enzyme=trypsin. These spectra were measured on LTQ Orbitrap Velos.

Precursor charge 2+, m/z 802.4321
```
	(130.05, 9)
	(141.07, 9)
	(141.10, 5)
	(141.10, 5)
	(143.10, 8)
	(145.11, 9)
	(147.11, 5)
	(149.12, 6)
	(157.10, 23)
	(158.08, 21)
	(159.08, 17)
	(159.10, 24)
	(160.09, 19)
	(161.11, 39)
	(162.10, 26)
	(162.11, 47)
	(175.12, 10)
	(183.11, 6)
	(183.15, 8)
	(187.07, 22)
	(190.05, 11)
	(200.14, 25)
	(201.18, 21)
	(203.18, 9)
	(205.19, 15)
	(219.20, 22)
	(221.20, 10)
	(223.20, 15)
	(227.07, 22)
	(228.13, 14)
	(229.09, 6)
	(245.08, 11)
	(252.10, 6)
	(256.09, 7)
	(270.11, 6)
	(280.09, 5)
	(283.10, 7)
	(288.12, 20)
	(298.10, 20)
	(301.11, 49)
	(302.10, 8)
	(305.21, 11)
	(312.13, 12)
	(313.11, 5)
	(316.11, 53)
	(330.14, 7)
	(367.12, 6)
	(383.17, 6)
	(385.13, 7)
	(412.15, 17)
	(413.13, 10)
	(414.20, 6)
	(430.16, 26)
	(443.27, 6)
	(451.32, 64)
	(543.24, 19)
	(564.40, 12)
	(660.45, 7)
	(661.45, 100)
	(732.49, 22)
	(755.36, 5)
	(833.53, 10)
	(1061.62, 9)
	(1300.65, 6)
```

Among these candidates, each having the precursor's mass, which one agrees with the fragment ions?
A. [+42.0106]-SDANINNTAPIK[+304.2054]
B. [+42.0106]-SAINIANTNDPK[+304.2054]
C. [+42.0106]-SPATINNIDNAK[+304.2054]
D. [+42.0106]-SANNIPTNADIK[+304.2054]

Selected: A, [+42.0106]-SDANINNTAPIK[+304.2054]. Matches among the b and y ions: 11 for A, 2 for B, 2 for C and 3 for D.

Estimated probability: 99%
Annotation: [(661.45, "y(3)"), (451.32, "y(1)"), (316.11, "b(3)"), (301.11, "int(DAN)"), (430.16, "b(4)"), (200.14, "int(NI-CO)"), (732.49, "y(4)"), (187.07, "int(DA)"), (227.07, "b(2)-H2O"), (298.10, "b(3)-H2O"), (288.12, "a(3)"), (543.24, "b(5)"), (159.08, "int(DA-CO)"), (412.15, "b(4)-H2O"), (228.13, "int(NI)"), (312.13, "int(NNT-H2O)"), (564.40, "y(2)"), (305.21, "cleaved tag"), (245.08, "b(2)"), (413.13, "b(4)-NH3"), (833.53, "y(5)"), (1061.62, "y(7)"), (130.05, "b(1)"), (330.14, "int(NNT)"), (229.09, "int(NN)"), (414.20, "int(DANI)")]